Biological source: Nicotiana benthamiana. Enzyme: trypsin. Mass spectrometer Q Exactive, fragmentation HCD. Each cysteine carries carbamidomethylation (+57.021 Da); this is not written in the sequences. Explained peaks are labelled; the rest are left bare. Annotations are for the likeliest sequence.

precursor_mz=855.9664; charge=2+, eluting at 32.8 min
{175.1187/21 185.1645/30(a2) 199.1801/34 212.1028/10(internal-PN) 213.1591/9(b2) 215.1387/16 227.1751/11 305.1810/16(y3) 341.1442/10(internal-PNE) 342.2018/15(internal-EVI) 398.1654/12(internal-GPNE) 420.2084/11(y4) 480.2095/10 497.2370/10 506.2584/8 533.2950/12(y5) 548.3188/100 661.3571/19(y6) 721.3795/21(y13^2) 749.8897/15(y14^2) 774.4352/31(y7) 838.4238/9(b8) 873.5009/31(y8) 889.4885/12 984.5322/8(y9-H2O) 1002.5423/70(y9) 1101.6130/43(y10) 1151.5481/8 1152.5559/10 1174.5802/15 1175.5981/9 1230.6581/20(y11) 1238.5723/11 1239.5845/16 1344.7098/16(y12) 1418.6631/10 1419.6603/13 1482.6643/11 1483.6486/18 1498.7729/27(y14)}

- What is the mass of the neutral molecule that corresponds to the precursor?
  A neutral mass of 1709.918 Da follows from (m/z − 1.00728) × 2.

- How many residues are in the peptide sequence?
  Number of residues: 16.

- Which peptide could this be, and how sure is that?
  VIGPNEVEVIQLDGTK
Certainty: 0.99

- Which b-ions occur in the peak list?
  b2 and b8.

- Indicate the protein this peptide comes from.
  Glutathione reductase (LOC104234154, A0A1U7X1E6, Nicotiana sylvestris), residues 164 to 179; number of other genes with the same peptide: 2.